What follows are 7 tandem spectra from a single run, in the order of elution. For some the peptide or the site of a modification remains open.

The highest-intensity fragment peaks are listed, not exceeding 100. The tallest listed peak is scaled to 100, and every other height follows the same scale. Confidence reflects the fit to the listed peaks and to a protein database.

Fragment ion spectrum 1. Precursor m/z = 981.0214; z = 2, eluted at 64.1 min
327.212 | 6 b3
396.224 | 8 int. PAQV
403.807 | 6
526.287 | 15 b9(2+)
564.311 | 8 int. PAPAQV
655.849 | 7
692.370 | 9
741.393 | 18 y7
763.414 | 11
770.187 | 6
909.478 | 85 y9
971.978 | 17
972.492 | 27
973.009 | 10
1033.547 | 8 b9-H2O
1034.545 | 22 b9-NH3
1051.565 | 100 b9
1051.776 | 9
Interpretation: GLRPREVQDPAPAQVQAQ selected as M+1
Conf.: weak, 60%
Alternative assignments: none in contention

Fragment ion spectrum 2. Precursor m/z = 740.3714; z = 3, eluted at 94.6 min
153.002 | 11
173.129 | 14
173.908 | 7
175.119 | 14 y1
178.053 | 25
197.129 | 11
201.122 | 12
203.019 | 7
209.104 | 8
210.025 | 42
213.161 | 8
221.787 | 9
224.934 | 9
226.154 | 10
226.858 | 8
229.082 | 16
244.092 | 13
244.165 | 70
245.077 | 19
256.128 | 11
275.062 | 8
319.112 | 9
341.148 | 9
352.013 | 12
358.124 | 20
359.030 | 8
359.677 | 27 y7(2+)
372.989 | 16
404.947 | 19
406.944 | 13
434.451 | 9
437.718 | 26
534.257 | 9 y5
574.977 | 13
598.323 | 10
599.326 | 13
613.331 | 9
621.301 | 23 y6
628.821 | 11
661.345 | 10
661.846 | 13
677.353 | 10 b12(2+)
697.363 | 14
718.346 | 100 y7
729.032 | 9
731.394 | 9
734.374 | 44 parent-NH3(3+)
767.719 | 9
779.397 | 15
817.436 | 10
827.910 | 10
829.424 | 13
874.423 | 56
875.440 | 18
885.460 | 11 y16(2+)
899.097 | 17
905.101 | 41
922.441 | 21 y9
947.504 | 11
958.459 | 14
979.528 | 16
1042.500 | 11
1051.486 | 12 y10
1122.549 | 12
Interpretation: MSETHKLLNLEGFPSGSQSR selected as M+1
Conf.: strong, 90%
Alternative assignments: none in contention
Mods: none
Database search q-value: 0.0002
Taxon: Homo sapiens

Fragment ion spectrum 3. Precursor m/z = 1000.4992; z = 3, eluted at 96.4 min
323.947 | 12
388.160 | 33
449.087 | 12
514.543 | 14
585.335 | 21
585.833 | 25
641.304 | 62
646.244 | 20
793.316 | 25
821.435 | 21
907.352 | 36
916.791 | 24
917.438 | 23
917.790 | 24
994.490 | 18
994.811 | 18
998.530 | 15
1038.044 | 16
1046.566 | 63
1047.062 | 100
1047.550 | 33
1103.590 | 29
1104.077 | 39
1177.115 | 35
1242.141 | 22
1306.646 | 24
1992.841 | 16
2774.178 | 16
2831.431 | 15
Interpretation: no reliable match

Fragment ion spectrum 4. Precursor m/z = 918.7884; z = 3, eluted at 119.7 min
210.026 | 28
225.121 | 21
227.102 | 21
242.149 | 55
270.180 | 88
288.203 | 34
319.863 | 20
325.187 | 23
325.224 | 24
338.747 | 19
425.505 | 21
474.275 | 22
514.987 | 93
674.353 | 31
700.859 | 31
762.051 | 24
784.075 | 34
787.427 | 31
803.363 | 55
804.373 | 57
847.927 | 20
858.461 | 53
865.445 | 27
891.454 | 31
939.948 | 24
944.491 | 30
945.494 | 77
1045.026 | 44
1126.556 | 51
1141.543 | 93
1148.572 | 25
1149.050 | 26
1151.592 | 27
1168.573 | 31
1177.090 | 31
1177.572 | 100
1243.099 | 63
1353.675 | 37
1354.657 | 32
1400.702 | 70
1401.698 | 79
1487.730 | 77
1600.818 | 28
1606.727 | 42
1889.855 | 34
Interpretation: no reliable match

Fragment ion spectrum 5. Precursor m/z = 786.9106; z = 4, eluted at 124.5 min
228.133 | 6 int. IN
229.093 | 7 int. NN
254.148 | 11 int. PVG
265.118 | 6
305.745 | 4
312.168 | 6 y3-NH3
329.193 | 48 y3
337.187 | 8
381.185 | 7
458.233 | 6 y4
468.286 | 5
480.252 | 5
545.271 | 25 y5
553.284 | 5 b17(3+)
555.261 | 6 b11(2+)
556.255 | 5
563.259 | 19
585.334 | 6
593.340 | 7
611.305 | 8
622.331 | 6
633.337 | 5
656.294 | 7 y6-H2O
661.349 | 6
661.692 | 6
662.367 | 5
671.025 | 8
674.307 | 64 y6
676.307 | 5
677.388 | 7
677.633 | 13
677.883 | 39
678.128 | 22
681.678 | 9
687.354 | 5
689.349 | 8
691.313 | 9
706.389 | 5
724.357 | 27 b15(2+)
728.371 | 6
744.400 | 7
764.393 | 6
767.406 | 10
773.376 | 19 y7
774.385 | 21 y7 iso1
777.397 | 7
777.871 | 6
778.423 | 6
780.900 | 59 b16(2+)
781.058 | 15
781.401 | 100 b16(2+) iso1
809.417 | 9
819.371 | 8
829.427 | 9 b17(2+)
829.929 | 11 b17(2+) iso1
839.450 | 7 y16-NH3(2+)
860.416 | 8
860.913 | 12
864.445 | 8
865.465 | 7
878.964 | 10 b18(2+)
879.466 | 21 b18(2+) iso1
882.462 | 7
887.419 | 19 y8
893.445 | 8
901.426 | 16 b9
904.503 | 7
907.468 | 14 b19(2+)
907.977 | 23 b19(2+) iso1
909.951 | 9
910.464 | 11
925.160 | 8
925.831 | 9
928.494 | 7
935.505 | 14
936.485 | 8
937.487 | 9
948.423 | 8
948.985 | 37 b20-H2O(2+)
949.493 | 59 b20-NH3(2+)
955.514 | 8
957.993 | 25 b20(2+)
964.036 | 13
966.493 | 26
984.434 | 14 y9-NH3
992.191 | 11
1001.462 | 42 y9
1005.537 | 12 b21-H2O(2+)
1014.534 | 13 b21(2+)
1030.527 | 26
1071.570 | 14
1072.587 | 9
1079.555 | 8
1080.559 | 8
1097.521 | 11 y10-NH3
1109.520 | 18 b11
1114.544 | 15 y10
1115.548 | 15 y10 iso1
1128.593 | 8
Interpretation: MAVAAREGDAHPLGALPVGTLINNVESEPGR selected as M+3
Conf.: very strong, 99%
Alternative assignments: none in contention
Mods: none
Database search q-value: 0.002
Taxon: Homo sapiens

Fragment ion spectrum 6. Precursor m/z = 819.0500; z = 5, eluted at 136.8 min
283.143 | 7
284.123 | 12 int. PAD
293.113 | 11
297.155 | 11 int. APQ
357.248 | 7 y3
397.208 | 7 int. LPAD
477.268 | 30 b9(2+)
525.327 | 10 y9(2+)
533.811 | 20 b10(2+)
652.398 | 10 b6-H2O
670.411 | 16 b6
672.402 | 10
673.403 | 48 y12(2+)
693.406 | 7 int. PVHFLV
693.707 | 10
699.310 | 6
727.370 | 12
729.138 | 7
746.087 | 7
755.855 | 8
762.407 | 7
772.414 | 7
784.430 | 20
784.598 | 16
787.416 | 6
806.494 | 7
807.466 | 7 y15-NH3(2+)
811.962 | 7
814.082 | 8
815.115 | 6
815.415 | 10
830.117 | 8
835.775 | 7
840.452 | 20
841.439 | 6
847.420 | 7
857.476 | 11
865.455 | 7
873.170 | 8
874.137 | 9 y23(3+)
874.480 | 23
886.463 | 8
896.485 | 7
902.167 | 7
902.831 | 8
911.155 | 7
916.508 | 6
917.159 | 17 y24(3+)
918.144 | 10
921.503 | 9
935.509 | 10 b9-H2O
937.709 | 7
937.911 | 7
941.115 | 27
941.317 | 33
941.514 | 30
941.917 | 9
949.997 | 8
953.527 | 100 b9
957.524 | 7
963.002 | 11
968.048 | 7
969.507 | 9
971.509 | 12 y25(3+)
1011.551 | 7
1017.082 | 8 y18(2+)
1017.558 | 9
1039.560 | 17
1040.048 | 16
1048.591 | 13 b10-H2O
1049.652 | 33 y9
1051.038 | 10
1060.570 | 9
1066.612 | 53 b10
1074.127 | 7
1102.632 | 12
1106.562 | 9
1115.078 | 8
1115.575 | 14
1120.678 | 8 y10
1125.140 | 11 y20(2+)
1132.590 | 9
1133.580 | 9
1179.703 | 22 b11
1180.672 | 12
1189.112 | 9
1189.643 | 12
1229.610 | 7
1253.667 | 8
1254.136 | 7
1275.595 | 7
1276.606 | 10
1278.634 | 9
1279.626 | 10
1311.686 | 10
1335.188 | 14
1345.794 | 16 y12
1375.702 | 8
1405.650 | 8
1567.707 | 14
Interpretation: ILDKSLPADILYEDQQCLVFRDVAPQAPVHFLVIPK
Conf.: strong, 90%
Alternative assignments: none in contention
Mods: none
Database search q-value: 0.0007
Taxon: Homo sapiens

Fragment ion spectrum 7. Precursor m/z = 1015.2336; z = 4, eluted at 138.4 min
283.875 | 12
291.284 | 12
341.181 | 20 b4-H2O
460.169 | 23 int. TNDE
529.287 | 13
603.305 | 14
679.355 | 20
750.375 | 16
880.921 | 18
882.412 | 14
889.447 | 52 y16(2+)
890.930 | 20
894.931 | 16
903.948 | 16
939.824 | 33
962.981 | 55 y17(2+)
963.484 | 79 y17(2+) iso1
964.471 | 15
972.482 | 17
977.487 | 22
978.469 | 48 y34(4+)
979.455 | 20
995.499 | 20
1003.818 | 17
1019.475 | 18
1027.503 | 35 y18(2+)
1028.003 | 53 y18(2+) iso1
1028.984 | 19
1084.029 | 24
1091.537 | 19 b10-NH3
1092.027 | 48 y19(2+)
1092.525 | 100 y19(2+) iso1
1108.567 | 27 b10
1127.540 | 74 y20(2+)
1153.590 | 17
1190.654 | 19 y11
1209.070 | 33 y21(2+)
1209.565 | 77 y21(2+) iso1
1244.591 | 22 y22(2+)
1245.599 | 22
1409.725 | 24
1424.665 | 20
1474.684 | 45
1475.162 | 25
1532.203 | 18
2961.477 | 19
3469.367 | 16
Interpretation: SGTIFDNFLITNDEAYAEEFGNETWGVTKAAEKQMK selected as M+3
Conf.: strong, 85%
Alternative assignments: SGTIFDNFLITN[Deamidated]DEAYAEEFGNETWGVTKAAEKQMK selected as M+2 [very weak, 5%]
A deamidated peptide is hard to tell from a heavier isotope of the unmodified one.
Mods: none
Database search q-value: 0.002

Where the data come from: Organisms in this study: Homo sapiens and Mus musculus. The digesting enzyme was trypsin. MS used: Q Exactive.